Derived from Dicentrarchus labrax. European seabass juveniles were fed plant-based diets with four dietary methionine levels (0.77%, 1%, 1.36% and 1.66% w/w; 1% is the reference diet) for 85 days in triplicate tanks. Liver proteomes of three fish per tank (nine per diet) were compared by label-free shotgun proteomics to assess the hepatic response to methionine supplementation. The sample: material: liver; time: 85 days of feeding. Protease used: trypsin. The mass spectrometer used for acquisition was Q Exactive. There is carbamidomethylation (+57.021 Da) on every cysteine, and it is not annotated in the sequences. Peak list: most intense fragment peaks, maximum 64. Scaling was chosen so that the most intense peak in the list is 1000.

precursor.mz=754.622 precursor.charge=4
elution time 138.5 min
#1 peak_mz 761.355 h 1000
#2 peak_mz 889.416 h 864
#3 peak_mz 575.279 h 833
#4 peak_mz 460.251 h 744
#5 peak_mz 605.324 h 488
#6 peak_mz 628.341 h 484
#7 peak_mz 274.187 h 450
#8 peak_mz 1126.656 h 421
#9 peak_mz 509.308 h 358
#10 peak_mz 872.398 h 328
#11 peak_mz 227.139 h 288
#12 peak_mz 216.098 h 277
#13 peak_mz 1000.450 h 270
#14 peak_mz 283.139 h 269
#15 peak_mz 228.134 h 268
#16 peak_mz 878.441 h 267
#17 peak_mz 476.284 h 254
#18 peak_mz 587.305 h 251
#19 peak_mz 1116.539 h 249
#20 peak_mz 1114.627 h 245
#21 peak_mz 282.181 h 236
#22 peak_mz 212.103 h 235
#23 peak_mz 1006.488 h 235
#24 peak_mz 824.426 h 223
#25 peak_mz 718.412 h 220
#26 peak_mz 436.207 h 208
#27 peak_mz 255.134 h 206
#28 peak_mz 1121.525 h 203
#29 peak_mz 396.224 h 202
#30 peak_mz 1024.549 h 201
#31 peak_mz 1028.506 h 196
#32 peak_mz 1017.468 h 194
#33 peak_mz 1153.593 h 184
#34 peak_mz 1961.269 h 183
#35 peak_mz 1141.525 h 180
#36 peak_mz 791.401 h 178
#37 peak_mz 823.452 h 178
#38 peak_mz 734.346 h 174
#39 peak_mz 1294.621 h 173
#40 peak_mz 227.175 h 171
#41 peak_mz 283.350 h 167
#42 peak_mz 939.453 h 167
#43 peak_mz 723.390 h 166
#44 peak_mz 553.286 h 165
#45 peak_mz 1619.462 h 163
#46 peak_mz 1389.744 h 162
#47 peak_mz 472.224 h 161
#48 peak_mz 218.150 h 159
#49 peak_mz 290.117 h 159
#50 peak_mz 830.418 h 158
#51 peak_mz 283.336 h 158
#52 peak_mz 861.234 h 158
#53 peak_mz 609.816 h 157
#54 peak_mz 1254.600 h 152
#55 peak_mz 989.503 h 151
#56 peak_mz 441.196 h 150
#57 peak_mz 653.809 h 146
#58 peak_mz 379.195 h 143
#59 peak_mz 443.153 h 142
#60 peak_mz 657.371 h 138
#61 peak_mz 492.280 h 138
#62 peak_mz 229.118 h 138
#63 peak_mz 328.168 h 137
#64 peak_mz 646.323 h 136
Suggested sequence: VSLSMAGIMAADSVSHTLQVQQWDGEVR (0.90)
Chemical formula: C128H207N37O43S2 | Theoretical neutral mass: 3014.4590 Da | Intensity explained: 35% | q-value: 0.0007 | Stretches of unproven order: V1-G7, I8-Q19, G25-E26, V27-R28
Matched peaks:
| m/z | ion |
|---|---|
| 761.355 | y6 |
| 889.416 | y7 |
| 575.279 | y5 |
| 460.251 | y4 |
| 274.187 | y2 |
| 872.398 | y7-NH3 |
| 1000.450 | y8-NH3 |
| 1116.539 | y9 |
| 282.181 | b3-H2O |
| 436.207 | y7-H2O(2+) |
| 1017.468 | y8 |
| 290.117 | int SMA |
| 646.323 | b7 |